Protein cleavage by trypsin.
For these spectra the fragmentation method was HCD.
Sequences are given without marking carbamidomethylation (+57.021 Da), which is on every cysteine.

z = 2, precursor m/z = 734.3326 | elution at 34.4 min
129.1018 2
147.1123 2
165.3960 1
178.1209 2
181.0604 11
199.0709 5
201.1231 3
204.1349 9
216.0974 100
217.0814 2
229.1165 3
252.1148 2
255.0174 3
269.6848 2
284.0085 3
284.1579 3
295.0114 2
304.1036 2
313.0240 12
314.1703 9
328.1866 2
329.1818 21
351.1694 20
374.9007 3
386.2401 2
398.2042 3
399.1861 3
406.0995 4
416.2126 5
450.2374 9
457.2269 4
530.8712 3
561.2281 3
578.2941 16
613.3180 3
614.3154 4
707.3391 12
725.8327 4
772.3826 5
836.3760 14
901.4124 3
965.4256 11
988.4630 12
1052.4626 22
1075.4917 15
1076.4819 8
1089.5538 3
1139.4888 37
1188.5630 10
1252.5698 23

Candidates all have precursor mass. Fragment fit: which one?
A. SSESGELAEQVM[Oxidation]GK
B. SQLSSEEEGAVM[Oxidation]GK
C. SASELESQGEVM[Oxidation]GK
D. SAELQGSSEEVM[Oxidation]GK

Choose B, SQLSSEEEGAVM[Oxidation]GK. b and y ions matched: 6 for A, 14 for B, 4 for C and 4 for D.

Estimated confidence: secure
Fragment assignments: y1-H2O at 129.1018, y1 at 147.1123, b2-NH3 at 199.0709, int. LS at 201.1231, y2 at 204.1349, b2 at 216.0974, int. SE at 217.0814, b3 at 329.1818, y3 at 351.1694, y4-CH4SO at 386.2401, b4-H2O at 398.2042, b4-NH3 at 399.1861, b4 at 416.2126, y4 at 450.2374, y6 at 578.2941, y7 at 707.3391, y8-CH4SO at 772.3826, y8 at 836.3760, y9 at 965.4256, y10-CH4SO at 988.4630, y10 at 1052.4626, y11-CH4SO at 1075.4917, y11 at 1139.4888, y12 at 1252.5698